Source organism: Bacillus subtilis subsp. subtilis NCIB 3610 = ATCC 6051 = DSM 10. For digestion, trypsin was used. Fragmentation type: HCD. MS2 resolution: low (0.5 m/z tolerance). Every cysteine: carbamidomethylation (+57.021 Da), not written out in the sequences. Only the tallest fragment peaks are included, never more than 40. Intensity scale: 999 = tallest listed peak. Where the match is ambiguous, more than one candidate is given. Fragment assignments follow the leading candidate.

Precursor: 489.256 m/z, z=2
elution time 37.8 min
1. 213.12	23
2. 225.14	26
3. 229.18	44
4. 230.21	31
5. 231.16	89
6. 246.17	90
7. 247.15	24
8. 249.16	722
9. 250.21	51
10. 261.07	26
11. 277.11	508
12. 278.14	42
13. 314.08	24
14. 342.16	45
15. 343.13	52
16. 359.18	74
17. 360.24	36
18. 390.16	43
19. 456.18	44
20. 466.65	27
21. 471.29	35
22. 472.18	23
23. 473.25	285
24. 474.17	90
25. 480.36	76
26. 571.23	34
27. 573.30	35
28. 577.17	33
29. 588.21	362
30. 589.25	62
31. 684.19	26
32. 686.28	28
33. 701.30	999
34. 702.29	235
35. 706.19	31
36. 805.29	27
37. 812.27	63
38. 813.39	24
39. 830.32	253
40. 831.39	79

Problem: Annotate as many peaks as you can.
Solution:
- 229.18: y2-NH3
- 246.17: y2
- 249.16: a2
- 277.11: b2
- 359.18: y3
- 390.16: b3
- 456.18: y4-NH3
- 473.25: y4
- 474.17: y4 M+1
- 571.23: y5-NH3
- 588.21: y5
- 589.25: y5 M+1
- 701.30: y6
- 702.29: y6 M+1
- 830.32: y7
- 831.39: y7 M+1

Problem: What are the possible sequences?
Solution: FELDNLAR
Certainty: near certain, 99%
Runners-up: none close

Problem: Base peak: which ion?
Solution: The peak at m/z 701.30 is y6: the last 6 residues (LDNLAR), charge 1+.

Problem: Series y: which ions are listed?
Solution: y2, y3, y4, y5, y6 and y7.

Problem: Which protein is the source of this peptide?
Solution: Xylose isomerase (xylA, P0CI80), residues 210 to 217.